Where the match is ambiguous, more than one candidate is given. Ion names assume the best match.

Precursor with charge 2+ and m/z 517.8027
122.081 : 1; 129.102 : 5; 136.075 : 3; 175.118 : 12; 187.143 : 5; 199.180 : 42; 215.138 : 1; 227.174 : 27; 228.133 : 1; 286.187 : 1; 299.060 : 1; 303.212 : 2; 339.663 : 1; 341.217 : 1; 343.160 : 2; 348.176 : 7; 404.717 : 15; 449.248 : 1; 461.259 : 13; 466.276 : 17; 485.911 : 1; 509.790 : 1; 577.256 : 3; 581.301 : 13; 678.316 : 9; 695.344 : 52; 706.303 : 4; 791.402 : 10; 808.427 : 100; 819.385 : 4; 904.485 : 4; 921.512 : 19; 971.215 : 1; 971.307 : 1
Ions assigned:
| m/z | ion |
|---|---|
| 175.118 | y1+ |
| 303.212 | y2+ |
| 466.276 | y3+ |
| 581.301 | y4+ |
| 695.344 | y5+ |
| 348.176 | y5++ |
| 808.427 | y6+ |
| 404.717 | y6++ |
| 921.512 | y7+ |
| 461.259 | y7++ |
| 227.174 | b2+ |
| 286.187 | y2-NH3+ |
| 449.248 | y3-NH3+ |
| 678.316 | y5-NH3+ |
| 339.663 | y5-NH3++ |
| 791.402 | y6-NH3+ |
| 904.485 | y7-NH3+ |
| 199.180 | a2+ |
| 228.133 | internal-LN |
| 341.217 | internal-LLN |
| 343.160 | internal-LND |
| 136.075 | immonium Y |
Interpretation: ILLNDYKR
Assignment confidence: near certain
Molecular formula: C47H79N13O13 | Monoisotopic mass: 1033.5920 Da | Error: -1.1 ppm | Bonds covered: 7 of 7 | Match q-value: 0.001 | Protein's organism: Spironucleus salmonicida | Neutral mass: 1033.591 Da | Order not fixed by the main ion series: none

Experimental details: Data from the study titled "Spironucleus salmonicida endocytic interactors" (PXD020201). Sample from Spironucleus salmonicida. The study looks at the endocytic system of Giardia lamblia and related metamonads, including clathrin heavy chain (CHC) and light chain across lineages. For Spironucleus salmonicida, HA-tagged CHC interactors were identified by native (non-cross-linked) co-immunoprecipitation, with co-IPs from non-transgenic wild-type parasites as controls. Conditions of this sample: extract: native anti-HA co-immunoprecipitation eluate. The protease used was trypsin. The mass spectrometer used for acquisition was Orbitrap Fusion Lumos.